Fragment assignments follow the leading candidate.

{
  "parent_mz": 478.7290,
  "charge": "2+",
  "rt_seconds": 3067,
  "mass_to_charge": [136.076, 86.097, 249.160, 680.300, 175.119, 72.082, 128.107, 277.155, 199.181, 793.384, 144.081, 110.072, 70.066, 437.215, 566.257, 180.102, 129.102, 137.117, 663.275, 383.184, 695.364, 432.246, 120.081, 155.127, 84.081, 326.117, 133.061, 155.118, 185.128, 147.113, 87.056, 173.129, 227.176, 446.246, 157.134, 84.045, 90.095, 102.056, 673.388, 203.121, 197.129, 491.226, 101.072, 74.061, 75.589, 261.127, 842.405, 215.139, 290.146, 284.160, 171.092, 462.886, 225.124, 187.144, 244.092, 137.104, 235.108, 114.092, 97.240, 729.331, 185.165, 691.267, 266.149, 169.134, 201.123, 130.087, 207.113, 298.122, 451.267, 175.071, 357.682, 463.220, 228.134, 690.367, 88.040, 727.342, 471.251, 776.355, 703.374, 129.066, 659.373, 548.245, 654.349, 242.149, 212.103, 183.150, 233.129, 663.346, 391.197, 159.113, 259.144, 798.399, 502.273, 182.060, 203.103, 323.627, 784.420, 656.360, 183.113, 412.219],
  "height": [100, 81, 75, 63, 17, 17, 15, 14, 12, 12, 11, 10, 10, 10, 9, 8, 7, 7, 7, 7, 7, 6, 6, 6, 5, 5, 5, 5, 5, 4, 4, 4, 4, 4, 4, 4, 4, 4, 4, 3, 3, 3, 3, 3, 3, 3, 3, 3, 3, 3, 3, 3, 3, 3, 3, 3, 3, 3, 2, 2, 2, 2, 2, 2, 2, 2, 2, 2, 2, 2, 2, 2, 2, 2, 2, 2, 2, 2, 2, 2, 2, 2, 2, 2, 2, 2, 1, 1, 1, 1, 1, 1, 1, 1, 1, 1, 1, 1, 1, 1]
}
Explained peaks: 175.119 -> y1, 290.146 -> y2, 437.215 -> y3, 566.257 -> y4, 680.300 -> y5, 793.384 -> y6, 277.155 -> b2, 391.197 -> b3, 548.245 -> y4-H2O, 663.275 -> y5-NH3, 776.355 -> y6-NH3, 259.144 -> b2-H2O, 249.160 -> a2, 228.134 -> internal LN, 244.092 -> internal NE, 84.045 -> E-H2O immonium, 86.097 -> L/I immonium, 87.056 -> N immonium, 88.040 -> D immonium, 102.056 -> E immonium, 120.081 -> F immonium, 136.076 -> Y immonium
Likeliest peptide: YLNEFDR (prob. 0.99)
Chemical formula: C43H61N11O14; Error: +3.7 ppm; Share of listed intensity explained: 59%; Order not fixed by the main ion series: none

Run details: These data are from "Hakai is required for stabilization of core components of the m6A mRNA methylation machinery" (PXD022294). In terms of species, the sample is from Drosophila melanogaster. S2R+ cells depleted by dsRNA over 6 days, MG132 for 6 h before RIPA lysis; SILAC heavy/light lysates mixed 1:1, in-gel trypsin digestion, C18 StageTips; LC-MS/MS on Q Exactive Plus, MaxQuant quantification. Conditions of this sample: strain: S2R+; material: cells; silac mix: Hakai knockdown (heavy) vs lacZ control knockdown (light), forward. Digestion: trypsin. Acquisition: HCD on Q Exactive Plus.